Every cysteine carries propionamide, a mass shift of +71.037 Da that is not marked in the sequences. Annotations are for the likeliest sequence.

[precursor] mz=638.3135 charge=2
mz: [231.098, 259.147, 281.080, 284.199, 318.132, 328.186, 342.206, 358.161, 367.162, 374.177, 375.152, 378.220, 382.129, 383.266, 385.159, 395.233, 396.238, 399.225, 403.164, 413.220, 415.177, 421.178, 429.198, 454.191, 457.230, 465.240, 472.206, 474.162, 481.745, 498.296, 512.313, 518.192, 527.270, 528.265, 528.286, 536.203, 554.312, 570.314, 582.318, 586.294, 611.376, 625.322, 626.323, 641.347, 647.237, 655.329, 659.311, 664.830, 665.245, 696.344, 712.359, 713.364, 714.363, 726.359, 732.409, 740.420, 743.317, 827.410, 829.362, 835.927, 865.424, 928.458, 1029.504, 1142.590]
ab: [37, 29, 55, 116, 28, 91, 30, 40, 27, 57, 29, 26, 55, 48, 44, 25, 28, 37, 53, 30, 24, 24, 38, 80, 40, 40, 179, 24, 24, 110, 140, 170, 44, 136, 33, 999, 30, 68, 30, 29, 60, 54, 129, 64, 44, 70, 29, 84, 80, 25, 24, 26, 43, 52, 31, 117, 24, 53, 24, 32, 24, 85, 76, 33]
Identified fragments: 536.203 = y5, 472.206 = y5-64, 518.192 = y5-18, 740.420 = b7, 284.199 = b3, 498.296 = b5, 328.186 = internal LVD, 665.245 = y6, 611.376 = b6, 281.080 = y2, 382.129 = y3, 403.164 = internal PGTM[+15.9949], 383.266 = b4, 647.237 = y6-18, 358.161 = internal DLE, 457.230 = internal VDLE, 1142.590 = b11, 375.152 = y4-64, 318.132 = y3-64, 829.362 = y8-64
ID: AVLVDLEPGTM[+15.9949]D
Estimated confidence: 98%
Mods: oxidation on M11 | Elemental formula: C54H90N12O21S | Theoretical neutral mass: 1274.6064 Da | Error: +4.7 ppm | Explained intensity: 54% | Bond coverage: 8 of 11

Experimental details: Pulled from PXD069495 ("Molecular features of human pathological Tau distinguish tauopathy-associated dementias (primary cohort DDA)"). Species sampled: Homo sapiens. Recorded for this sample: material: cerebral cortex; clinical group: Alzheimer disease; extract: sarkosyl-insoluble fraction. Protein cleavage by trypsin. Which instrument? timsTOF Pro.